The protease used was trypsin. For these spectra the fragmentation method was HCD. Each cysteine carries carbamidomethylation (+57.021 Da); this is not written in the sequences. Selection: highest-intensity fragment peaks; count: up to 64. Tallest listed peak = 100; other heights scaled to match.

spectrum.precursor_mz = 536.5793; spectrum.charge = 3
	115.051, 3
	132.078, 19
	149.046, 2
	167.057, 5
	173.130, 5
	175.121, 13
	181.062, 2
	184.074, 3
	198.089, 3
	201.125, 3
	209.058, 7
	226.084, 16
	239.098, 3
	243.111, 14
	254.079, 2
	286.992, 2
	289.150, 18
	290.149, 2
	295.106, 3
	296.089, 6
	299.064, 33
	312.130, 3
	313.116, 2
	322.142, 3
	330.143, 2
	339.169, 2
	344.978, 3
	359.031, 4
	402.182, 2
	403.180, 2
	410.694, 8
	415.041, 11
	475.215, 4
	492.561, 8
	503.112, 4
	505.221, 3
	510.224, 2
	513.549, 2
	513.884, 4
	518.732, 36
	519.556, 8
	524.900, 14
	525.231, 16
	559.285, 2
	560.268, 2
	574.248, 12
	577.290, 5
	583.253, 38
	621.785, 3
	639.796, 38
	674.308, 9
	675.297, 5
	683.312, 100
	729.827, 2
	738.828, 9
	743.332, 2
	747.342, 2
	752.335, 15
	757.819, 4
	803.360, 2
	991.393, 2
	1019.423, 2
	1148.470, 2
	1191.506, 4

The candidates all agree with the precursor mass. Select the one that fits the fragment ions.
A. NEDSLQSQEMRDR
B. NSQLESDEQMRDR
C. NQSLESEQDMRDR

Select C (NQSLESEQDMRDR). Matched b and y ions stand at 5 for A, 10 for B and 13 for C.

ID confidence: very high
Ions assigned: 173.130: int. SL-CO | 175.121: y1+ | 201.125: int. SL | 226.084: b2-NH3+ | 243.111: b2+ | 289.150: y4++ | 290.149: y2+ | 312.130: b3-H2O+ | 313.116: b3-NH3+ | 330.143: b3+ | 402.182: y6-NH3++ | 403.180: int. DMR | 410.694: y6++ | 475.215: y7++ | 510.224: y8-NH3++ | 518.732: y8++ | 559.285: y4-H2O+ | 560.268: y4-NH3+ | 574.248: y9-H2O++ | 577.290: y4+ | 583.253: y9++ | 639.796: y10++ | 674.308: y5-H2O+ | 675.297: y5-NH3+ | 683.312: y11++ | 738.828: y12-NH3++ | 747.342: y12++ | 803.360: y6-NH3+ | 1019.423: y8-NH3+ | 1148.470: y9-NH3+